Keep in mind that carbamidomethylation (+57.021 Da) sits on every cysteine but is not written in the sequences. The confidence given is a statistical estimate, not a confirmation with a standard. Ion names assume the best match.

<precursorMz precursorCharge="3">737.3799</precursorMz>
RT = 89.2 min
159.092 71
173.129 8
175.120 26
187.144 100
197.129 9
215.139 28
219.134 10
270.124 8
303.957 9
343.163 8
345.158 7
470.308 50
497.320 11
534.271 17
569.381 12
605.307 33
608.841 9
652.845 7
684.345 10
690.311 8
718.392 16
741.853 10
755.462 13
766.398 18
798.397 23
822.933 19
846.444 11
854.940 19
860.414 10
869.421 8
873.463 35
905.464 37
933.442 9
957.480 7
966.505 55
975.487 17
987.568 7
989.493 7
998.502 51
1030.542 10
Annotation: 175.120 y1 +R; 470.308 y4 +PVV; 569.381 y5 +V; 755.462 y6 +W; 1030.542 y8 +QM(+15.99); 684.345 y11++ +VTD(+21.98); 741.853 y12++ +D; 798.397 y13++ +L; 854.940 y14++ +I; 905.464 y15++ +T; 998.502 y16++ +W; 215.139 b2 +TL; 766.398 y13-CH4SO++; 873.463 y15-CH4SO++; 966.505 y16-CH4SO++; 989.493 y16-H2O++; 197.129 b2-H2O; 187.144 a2; 159.092 imm W
Top candidate: TLWTILDVTDQM(+15.99)WVPVVR + a sodium ion in place of a proton (+21.982 Da) (site open) - 90%
From protein: Phosphoglycerate mutase 2 (Pgam2, O70250) | Organism: Mus musculus

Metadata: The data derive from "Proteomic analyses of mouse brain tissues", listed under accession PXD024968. The material is from Mus musculus. The proteins were cleaved with trypsin. The measurements used Q Exactive HF as the mass spectrometer and HCD for fragmentation.